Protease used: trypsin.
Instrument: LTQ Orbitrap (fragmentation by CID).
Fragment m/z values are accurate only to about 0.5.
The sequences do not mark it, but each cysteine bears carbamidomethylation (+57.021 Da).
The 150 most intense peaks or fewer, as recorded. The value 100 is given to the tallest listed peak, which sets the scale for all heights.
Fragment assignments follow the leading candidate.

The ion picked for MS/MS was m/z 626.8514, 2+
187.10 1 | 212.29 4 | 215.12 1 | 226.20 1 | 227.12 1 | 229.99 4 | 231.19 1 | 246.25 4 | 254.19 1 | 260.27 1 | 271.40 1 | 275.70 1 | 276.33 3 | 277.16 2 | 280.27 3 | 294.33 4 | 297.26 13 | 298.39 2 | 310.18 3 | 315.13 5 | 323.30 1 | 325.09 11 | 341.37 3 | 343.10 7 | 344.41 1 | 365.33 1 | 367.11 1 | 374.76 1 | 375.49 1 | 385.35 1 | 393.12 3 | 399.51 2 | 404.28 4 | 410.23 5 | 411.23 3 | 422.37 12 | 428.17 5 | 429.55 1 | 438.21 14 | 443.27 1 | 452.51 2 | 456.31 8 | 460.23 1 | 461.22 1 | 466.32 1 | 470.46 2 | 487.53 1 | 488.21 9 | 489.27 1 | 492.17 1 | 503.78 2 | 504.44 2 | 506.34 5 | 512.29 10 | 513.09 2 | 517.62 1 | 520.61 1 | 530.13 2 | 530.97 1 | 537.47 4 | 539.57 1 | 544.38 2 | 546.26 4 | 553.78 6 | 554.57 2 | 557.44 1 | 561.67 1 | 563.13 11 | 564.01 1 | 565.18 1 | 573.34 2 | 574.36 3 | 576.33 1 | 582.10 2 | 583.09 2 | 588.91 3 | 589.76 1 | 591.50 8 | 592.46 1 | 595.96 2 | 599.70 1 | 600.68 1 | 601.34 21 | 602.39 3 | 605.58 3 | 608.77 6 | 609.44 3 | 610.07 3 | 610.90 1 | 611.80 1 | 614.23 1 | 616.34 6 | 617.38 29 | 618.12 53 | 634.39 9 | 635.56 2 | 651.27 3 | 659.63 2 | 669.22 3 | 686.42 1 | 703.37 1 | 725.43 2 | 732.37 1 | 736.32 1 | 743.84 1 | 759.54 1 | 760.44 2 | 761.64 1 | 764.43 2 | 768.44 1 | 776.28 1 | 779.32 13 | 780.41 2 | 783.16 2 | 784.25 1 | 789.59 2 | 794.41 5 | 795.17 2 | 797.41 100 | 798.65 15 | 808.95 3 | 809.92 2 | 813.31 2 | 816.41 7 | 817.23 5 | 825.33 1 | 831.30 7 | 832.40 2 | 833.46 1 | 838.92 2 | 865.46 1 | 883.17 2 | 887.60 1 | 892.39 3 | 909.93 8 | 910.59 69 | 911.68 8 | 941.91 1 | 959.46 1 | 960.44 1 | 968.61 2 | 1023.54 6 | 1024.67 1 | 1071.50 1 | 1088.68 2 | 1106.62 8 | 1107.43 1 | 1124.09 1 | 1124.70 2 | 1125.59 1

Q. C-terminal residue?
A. It is lysine (K).

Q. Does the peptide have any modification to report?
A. No modification to report.

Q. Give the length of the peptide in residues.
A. It has 11 residues.

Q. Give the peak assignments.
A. 294.33 = y2 | 422.37 = y3 | 537.47 = y4 | 634.39 = y5 | 797.41 = y6 | 910.59 = y7 | 1023.54 = y8 | 512.29 = y8++ | 563.13 = y9++ | 229.99 = b3 | 343.10 = b4 | 456.31 = b5 | 831.30 = b8 | 404.28 = y3-H2O | 616.34 = y5-H2O | 617.38 = y5-NH3 | 779.32 = y6-H2O | 325.09 = b4-H2O | 438.21 = b5-H2O | 601.34 = b6-H2O | 1088.68 = b10-H2O | 315.13 = a4 | 618.12 = prec-H2O++ | 602.39 = b6-H2O 13C | 635.56 = y5 13C | 832.40 = b8 13C | 911.68 = y7 13C | 1024.67 = y8 13C

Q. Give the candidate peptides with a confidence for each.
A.
- AGTIIYPDKFK - 99%

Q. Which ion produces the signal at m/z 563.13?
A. m/z 563.13, ion y9++, the last 9 residues (TIIYPDKFK), charge 2+.

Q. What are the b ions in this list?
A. b3, b4, b5 and b8.

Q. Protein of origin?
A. Iron-dicitrate transporter substrate-binding subunit (ACWI_31950, A0A1F2PDJ9, Acetobacterium wieringae), residues 321 to 331 (shared; other genes: 2).